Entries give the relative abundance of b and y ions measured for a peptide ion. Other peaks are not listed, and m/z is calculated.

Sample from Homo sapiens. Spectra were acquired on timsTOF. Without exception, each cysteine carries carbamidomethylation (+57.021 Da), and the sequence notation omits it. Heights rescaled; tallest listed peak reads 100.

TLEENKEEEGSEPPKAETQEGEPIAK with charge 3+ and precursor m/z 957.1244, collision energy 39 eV
[747.894] 100 = y14^2
[949.437] 66 = b17^2
[972.500] 57 = y9
[1246.543] 46 = b11
[428.287] 45 = y4
[1172.579] 7 = y11

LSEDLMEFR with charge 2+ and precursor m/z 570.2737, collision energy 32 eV
[558.277] 100 = b5
[451.230] 64 = y3
[939.424] 54 = y7
[695.354] 50 = y5
[582.270] 49 = y4
[810.381] 48 = y6
[1026.456] 10 = y8

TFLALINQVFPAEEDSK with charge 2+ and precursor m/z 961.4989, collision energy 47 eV
[775.347] 100 = y7
[922.415] 60 = y8
[433.245] 57 = b4
[249.123] 56 = b2
[362.207] 45 = b3
[901.514] 36 = b8
[659.413] 30 = b6
[1149.542] 21 = y10
[546.329] 20 = b5
[1263.585] 12 = y11
[1021.484] 11 = y9

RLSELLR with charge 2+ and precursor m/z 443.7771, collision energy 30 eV
[599.351] 100 = b5
[486.267] 93 = b4
[617.362] 91 = y5
[730.446] 88 = y6
[712.435] 34 = b6
[401.287] 24 = y3
[530.330] 11 = y4
[288.203] 9 = y2
[357.224] 8 = b3
[270.192] 5 = b2

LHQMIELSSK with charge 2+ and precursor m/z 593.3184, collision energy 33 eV
[935.487] 100 = y8
[434.261] 99 = y4
[563.304] 97 = y5
[251.150] 95 = b2
[623.333] 91 = b5
[379.209] 82 = b3
[807.428] 80 = y7
[1039.524] 74 = b9
[1072.546] 61 = y9
[676.388] 53 = y6
[865.460] 51 = b7
[752.376] 32 = b6

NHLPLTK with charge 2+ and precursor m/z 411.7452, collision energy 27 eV
[462.246] 100 = b4
[248.160] 37 = y2
[361.245] 35 = y3
[575.330] 35 = b5
[676.378] 35 = b6
[252.109] 33 = b2

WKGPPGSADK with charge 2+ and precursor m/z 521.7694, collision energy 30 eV
[728.357] 100 = y8
[477.230] 30 = y5
[372.203] 22 = b3
[710.362] 19 = b7
[574.283] 17 = y6
[856.452] 9 = y9
[671.336] 7 = y7
[315.182] 4 = b2

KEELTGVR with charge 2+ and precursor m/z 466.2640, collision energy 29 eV
[803.426] 100 = y7
[674.383] 99 = y6
[432.257] 52 = y4
[175.119] 35 = y1
[601.319] 35 = b5
[258.145] 26 = b2
[658.341] 25 = b6
[274.187] 23 = y2
[545.341] 17 = y5
[757.409] 11 = b7

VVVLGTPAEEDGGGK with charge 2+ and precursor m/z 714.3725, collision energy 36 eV
[298.213] 100 = b3
[859.379] 91 = y9
[1017.448] 83 = y11
[569.366] 70 = b6
[433.204] 63 = y5
[562.247] 59 = y6
[468.318] 46 = b5
[691.289] 45 = y7
[411.297] 41 = b4
[1130.532] 41 = y12
[762.326] 38 = y8
[318.177] 37 = y4
[866.498] 34 = b9
[1229.601] 27 = y13
[995.541] 23 = b10
[960.427] 16 = y10